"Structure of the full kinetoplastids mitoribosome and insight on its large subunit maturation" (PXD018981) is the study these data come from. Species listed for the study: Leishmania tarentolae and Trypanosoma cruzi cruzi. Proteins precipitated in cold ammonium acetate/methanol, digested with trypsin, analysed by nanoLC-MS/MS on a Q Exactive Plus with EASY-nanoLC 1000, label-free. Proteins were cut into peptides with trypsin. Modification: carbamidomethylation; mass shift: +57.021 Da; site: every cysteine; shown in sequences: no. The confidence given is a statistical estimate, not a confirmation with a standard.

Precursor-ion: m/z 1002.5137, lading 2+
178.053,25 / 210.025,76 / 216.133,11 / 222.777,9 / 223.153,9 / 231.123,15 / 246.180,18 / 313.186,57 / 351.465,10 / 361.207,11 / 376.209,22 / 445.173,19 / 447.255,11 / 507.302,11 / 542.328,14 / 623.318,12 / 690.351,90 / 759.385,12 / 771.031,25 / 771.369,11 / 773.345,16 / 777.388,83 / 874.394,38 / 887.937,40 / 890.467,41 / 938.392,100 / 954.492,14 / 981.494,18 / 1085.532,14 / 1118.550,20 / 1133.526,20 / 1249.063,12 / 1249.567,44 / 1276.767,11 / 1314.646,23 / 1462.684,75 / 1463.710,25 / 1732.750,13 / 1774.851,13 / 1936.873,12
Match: TKPSKPWNMLMPTMDVK
Est. probability: 90%
Chemical formula: C89H146N22O24S3
Precursor error: +4.3 ppm
Cleavages seen: 5 of 16
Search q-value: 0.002
Measured neutral mass: 2003.013 Da
Peak annotations: 246.180 = y2, 313.186 = int(KPS), 361.207 = y3, 445.173 = int(PTMD), 542.328 = b5, 690.351 = y6, 773.345 = int(PWNMLM), 887.937 = y15(2+), 1462.684 = y12, 1774.851 = y15